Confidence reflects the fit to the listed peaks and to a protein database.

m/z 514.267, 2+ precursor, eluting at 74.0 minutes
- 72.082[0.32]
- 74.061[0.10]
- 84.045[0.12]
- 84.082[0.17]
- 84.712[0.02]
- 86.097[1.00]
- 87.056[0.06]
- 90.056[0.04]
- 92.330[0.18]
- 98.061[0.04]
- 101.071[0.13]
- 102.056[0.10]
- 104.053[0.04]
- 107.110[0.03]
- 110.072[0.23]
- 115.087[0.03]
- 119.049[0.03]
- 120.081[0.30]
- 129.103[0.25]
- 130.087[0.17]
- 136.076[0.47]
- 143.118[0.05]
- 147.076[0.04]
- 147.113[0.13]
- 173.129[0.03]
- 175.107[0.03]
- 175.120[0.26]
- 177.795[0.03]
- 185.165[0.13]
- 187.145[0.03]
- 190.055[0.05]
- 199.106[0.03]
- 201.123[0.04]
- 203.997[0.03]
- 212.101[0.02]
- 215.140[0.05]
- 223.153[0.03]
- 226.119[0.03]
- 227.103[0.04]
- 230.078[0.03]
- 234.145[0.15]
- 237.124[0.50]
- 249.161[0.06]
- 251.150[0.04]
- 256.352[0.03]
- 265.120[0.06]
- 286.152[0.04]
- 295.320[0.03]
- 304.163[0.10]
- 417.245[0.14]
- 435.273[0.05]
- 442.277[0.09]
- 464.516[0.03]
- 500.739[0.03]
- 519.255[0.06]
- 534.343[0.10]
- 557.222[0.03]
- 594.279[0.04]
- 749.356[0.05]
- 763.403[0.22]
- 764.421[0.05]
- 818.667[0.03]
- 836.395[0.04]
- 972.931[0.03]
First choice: TYNDVLFR (strong, 95%)
PTMs: none
Molecular formula: C47H70N12O14
Calculated mass: 1026.5134 Da
Explained intensity: 47%
Backbone bonds with an ion: 4 of 7
Protein match: Claudin domain-containing protein 1 (Cldnd1, Q9CQX5)
Position in protein: 63-70
Observed mass: 1026.519 Da
Order taken from the database: T1-Y2, N3-D4, L6-F7
Fragment annotation: {"L/I immonium": 86.097, "a2": 237.124, "Y immonium": 136.076, "V immonium": 72.082, "F immonium": 120.081, "y1": 175.120, "y4": 534.343, "a1": 74.061, "N immonium": 87.056, "b2": 265.120, "y3": 435.273, "int(ND)": 230.078}

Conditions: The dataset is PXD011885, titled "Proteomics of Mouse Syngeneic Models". The sample was prepared from Mus musculus. Recorded for this sample: strain: RENCA; tumor type: renal cancer; extract: membrane-enriched fraction. Peptides were generated by digestion with trypsin. Mass spectrometer: Q Exactive. Fragmentation method: HCD.